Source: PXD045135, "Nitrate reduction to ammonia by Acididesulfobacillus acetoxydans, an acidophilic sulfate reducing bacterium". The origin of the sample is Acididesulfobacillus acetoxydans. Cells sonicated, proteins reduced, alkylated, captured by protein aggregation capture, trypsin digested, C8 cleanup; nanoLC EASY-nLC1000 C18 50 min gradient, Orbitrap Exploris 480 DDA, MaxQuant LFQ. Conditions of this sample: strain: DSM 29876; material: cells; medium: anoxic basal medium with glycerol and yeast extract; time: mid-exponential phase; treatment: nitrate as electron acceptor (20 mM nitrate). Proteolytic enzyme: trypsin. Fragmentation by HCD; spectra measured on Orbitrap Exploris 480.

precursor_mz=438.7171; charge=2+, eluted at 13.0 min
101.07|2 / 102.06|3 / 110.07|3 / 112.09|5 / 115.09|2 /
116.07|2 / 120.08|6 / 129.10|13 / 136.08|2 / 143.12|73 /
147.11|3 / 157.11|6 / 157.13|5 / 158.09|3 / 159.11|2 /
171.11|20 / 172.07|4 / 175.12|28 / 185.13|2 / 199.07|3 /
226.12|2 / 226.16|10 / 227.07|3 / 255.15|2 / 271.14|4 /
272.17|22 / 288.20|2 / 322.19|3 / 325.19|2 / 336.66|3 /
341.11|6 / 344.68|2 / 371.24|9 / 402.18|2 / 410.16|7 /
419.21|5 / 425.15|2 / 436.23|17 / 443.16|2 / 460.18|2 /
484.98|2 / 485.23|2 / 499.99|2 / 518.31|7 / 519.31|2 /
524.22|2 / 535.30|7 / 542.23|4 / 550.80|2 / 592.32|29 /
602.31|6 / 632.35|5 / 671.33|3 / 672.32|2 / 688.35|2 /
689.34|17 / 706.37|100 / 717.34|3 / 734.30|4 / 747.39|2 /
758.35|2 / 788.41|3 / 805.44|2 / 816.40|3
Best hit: EDNFVPR [99%]
Monoisotopic mass: 875.4137 Da
Backbone bonds with an ion: 6 of 6
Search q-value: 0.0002
Protein's organism: Acididesulfobacillus acetoxydans
Measured neutral mass: 875.420 Da
Order taken from the database: none
Identified fragments:
mz,ion
102.06,a1
112.09,immonium R-17
120.08,immonium F
157.11,y1-18
158.09,y1-17
175.12,y1
227.07,b2-18
255.15,y2-17
272.17,y2
341.11,b3-18
371.24,y3
518.31,y4
632.35,y5
747.39,y6
Probably mixed in: AVNGVNFR/2 at m/z 438.74, with b2 171.11, y2 322.19, y3 436.23, y4 535.30, y5 592.32, y6 706.37, y7 805.44